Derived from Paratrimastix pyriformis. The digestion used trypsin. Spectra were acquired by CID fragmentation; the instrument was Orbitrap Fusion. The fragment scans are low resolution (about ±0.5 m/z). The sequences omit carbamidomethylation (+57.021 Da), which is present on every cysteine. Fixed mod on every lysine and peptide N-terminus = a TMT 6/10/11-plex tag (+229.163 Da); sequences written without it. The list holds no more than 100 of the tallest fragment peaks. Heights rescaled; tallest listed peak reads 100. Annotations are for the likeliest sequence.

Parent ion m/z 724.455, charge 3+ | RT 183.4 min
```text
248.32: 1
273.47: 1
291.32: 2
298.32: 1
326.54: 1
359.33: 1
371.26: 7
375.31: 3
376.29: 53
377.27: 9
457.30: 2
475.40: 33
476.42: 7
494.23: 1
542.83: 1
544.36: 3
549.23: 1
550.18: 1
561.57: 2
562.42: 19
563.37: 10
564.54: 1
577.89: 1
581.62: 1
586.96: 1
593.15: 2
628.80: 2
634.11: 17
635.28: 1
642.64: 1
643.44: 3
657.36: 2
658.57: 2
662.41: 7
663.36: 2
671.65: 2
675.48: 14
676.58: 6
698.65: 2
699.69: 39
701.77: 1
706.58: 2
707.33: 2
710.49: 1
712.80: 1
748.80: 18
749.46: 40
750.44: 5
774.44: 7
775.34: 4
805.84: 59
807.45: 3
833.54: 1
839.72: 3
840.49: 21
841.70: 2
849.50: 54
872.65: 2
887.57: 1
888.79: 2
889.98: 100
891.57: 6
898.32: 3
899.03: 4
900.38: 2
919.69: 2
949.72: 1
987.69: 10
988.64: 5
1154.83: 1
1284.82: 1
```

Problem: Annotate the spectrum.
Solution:
376.29,y1 +K
475.40,y2 +V
562.42,y3 +S
675.48,y4 +L
774.44,y5 +V
662.41,b4
987.69,b7 +PLD
699.69,b11²⁺
748.80,b12²⁺ +V
805.84,b13²⁺ +L
849.50,b14²⁺ +S
899.03,b15²⁺ +V
457.30,y2-H2O
634.11,b10-H2O²⁺
840.49,b14-H2O²⁺ or b14-NH3²⁺
377.27,y1 13C
476.42,y2 13C
663.36,b4 13C
676.58,y4 13C
775.34,y5 13C
988.64,b7 13C

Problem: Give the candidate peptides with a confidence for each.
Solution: AFTLPLDPSLLVLSVK
Confidence: 99%

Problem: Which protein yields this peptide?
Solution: Ubiquitin-like domain-containing protein (PAPYR_11846, A0ABQ8U5N2), residues 92 to 107.

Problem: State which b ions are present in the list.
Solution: b4, b7, b11, b12, b13, b14 and b15.

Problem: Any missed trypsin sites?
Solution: None were missed.

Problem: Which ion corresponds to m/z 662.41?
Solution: Peak m/z 662.41 -> b4: the first 4 residues (AFTL), charge 1+.